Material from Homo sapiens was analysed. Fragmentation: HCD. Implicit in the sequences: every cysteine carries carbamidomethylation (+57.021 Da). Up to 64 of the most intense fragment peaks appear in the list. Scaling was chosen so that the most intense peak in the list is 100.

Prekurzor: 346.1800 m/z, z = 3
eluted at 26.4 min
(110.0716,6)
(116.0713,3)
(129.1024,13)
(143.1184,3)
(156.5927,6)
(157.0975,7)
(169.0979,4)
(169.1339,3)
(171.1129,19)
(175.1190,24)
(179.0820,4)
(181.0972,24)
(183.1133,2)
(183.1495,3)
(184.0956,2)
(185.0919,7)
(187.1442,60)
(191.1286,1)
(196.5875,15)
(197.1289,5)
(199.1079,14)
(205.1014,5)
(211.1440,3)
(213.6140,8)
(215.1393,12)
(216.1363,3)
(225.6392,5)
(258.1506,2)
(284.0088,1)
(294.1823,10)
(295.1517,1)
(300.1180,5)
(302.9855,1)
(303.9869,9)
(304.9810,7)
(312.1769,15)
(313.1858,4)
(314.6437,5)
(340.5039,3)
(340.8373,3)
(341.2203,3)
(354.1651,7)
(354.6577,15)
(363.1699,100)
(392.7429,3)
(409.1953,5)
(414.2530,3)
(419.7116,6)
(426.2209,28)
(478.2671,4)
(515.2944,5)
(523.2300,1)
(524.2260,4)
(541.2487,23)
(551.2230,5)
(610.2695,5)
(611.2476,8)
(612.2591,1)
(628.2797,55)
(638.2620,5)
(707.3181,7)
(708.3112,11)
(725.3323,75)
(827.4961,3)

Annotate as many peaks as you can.
363.1699 → y6++
187.1442 → int TL-CO
628.2797 → y5
426.2209 → y3
175.1190 → y1
181.0972 → b2-H2O
541.2487 → y4
171.1129 → a2
354.6577 → y6-NH3++
312.1769 → y2
199.1079 → b2
215.1393 → int TL
294.1823 → b3-H2O
213.6140 → y3++
611.2476 → y5-NH3
157.0975 → int PS-CO
354.1651 → y6-H2O++
707.3181 → y6-H2O
185.0919 → int PS
419.7116 → y7++
156.5927 → y2++
110.0716 → imm H
205.1014 → y3-NH3++
197.1289 → int TL-H2O
610.2695 → y5-H2O
409.1953 → y3-NH3
551.2230 → int PSDNH
300.1180 → int PSD
314.6437 → y5++
478.2671 → b5-H2O
524.2260 → y4-NH3
340.8373 → precursor-NH3+++ 13C
183.1495 → int LP-CO
340.5039 → precursor-NH3+++
211.1440 → int LP
295.1517 → y2-NH3

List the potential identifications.
PTLPSDNHR
Certainty: highly likely

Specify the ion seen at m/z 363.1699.
For m/z 363.1699, the assignment is y6++: the last 6 residues (PSDNHR), charge 2+.

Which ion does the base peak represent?
Ion: y6++. m/z: 363.1699. Corresponds to the last 6 residues (PSDNHR), charge 2+.

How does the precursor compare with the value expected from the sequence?
The calculated m/z comes out at 346.1772, for an error of +8.1 ppm.